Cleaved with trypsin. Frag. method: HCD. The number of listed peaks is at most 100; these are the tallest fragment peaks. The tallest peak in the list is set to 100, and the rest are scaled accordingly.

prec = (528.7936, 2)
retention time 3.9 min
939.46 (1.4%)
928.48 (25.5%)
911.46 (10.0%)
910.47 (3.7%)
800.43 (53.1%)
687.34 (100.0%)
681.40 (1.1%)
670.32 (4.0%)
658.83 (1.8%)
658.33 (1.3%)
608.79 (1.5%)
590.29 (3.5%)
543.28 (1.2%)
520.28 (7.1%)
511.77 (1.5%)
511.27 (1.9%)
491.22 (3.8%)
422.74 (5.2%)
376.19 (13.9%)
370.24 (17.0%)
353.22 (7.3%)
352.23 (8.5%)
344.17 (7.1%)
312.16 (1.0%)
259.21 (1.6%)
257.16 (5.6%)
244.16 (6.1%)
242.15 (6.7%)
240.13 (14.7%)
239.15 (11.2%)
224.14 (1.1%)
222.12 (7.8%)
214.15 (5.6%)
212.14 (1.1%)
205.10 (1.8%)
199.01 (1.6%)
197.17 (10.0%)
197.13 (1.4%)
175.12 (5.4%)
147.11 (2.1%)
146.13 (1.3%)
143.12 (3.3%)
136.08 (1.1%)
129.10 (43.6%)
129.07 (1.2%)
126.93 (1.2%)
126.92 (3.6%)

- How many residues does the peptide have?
  It contains 9 residues.

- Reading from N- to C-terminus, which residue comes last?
  Arginine, R.

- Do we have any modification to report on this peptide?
  No.

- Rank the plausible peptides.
  KQLPVDNSR
Conf.: 0.99

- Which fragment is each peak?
  y1 = 175.12; internal-PV = 197.13; internal-QL-CO = 214.15; b2-H2O = 239.15; b2-NH3 = 240.13; internal-QL = 242.15; b2 = 257.16; internal-PVD = 312.16; y6 2+ = 344.17; b3-H2O = 352.23; b3-NH3 = 353.22; b3 = 370.24; y3 = 376.19; y4 = 491.22; precursor-NH3 2+ = 520.28; y5 = 590.29; y6-NH3 = 670.32; b6 = 681.40; y6 = 687.34; y7 = 800.43; y8-H2O = 910.47; y8-NH3 = 911.46; y8 = 928.48

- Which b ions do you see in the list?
  b2, b3 and b6.

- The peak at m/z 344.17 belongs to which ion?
  m/z 344.17 corresponds to y6 2+, i.e. the last 6 residues (PVDNSR), charge 2+.